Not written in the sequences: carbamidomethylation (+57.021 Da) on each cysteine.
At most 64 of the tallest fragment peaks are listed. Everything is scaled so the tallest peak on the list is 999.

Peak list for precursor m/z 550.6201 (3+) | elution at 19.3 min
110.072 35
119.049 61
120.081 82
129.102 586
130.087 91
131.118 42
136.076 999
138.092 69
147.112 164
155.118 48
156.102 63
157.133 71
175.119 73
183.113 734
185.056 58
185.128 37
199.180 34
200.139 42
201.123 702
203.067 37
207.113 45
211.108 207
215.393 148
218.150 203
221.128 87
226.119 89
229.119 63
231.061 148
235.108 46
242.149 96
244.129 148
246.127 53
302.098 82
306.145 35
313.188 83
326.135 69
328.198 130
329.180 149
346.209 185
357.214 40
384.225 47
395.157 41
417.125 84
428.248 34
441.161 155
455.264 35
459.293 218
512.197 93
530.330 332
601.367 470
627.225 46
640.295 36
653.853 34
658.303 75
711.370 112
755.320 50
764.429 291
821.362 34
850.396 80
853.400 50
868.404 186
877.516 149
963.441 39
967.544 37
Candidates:
- EVDDADKLYAAIQAK (confidence 0.99)
Mods: none; Error: +4.6 ppm; Intensity explained: 76%; Bond coverage: 10 of 14; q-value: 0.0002; Source protein: monodehydroascorbate reductase (NADH) (LOC100825974, I1IT00); Residues the ladder does not order: E1-V2, D4-K7
Marked peaks: y1 at 147.11, y2 at 218.15, y3 at 346.21, y4 at 459.29, y5 at 530.33, y6 at 601.37, y7 at 764.43, y8 at 877.52, y12^2+ at 653.85, y13^2+ at 711.37, b2 at 229.12, y1-18 at 129.10, y1-17 at 130.09, y2-18 at 200.14, y3-18 at 328.20, y3-17 at 329.18, b2-18 at 211.11, b3-18 at 326.14, b4-18 at 441.16, b5-18 at 512.20, b6-18 at 627.23, b7-18 at 755.32, b8-18 at 868.40, a2 at 201.12, int AI-28 at 157.13, int AI at 185.13, int DD-28 at 203.07, int YA-28 at 207.11, int DD at 231.06, int YA at 235.11, int IQ at 242.15, int DK at 244.13, int DDA at 302.10, int YAA at 306.15, int AIQ at 313.19, int DKL at 357.21, int AAIQ at 384.23, int DDAD at 417.13, int ADKL at 428.25, immonium Y at 136.08

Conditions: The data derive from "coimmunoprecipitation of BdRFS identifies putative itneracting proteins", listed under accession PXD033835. The sample was prepared from Brachypodium distachyon. Proteolytic enzyme: trypsin. MS instrument: Q Exactive HF | fragmentation: HCD.